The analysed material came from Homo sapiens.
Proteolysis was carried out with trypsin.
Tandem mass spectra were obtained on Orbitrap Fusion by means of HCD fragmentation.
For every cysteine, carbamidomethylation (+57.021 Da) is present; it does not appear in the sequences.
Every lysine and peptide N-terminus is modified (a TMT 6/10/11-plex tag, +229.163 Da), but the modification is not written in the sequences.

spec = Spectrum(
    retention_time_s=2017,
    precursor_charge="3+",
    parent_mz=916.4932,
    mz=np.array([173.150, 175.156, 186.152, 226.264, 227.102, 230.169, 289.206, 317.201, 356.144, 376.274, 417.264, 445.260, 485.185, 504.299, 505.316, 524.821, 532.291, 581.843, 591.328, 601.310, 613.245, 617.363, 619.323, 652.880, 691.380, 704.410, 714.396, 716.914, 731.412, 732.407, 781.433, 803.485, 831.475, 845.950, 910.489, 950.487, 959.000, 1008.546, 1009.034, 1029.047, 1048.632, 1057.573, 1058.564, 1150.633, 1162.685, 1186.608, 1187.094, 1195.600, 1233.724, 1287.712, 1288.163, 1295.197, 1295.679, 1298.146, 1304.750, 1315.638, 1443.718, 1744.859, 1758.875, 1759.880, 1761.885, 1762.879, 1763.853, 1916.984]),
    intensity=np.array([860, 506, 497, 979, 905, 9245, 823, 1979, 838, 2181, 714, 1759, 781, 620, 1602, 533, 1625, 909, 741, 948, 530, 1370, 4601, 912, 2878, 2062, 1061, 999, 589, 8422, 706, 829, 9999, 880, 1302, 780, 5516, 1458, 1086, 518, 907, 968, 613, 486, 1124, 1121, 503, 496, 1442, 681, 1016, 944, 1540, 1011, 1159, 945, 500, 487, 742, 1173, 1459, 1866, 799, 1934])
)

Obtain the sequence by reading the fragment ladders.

The precursor ion at m/z 916.4932 carries charge 3+, so its neutral mass is 2746.458 Da.

y series, C-terminal residue first, counted from water plus a proton (19.018):
y1 376.274: +357.256 = K(+229.16)
y2 505.316: +129.042 = E
y(n) 691.380: +186.064 = a gap that could be W, or A + D, or E + G
y(n) 1048.632: +357.252 = K(+229.16)
y(n) 1162.685: +114.053 = N
y(n) 1233.724: +71.039 = A
y(n) 1304.750: +71.026 = A
y(n) 1916.984: +612.234 = residues not identified by this step
From the final y ion to the whole peptide (MH+): 830.48 = residues not identified by this step

Here is the b series, read from the N-terminus and starting from a proton (1.007):
b1 317.201: +316.194 = S with the terminal +229.16
b2 445.260: +128.059 = Q
b3 532.291: +87.031 = S
b4 619.323: +87.032 = S
b5 732.407: +113.084 = L/I
b6 831.475: +99.068 = V
b8 1057.573: +226.098 = a gap that could be E + P
b9 1186.608: +129.035 = E
b11 1443.718: +257.110 = a gap that could be A + W, or E + Q

Together the steps give SQSSLV<226.098>E<257.110>AANK<186.064>EK, with each open stretch written as its mass. L is written for L/I.

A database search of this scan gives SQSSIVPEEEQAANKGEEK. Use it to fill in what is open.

226.098 = PE (calculated 226.095)
257.110 = EQ (calculated 257.101)
186.064 = GE (calculated 186.064)
Total: 2746.459 Da calculated, 2746.458 Da from the precursor.

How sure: almost certain, 99%
Identified fragments: 831.48 -> b6; 230.17 -> whole tag; 732.41 -> b5; 959.00 -> y13++; 619.32 -> b4; 691.38 -> y4; 376.27 -> y1; 704.41 -> a5; 317.20 -> b1; 1916.98 -> y13; 445.26 -> b2; 532.29 -> b3; 505.32 -> y2; 1233.72 -> y7; 617.36 -> y7++; 1304.75 -> y8; 1162.69 -> y6; 1186.61 -> b9; 714.40 -> b5-H2O; 716.91 -> y9++; 1057.57 -> b8; 601.31 -> b4-H2O; 652.88 -> y8++; 581.84 -> y6++; 1048.63 -> y5; 227.10 -> int(PE); 845.95 -> y11++; 356.14 -> int(PEE); 803.49 -> a6; 289.21 -> a1; 485.19 -> int(PEEE); 950.49 -> y13-NH3++; 591.33 -> a4; 417.26 -> a2; 781.43 -> y10++; 1287.71 -> y8-NH3; 504.30 -> a3; 524.82 -> y5++; 613.25 -> int(PEEEQ); 1029.05 -> b15++; 1443.72 -> b11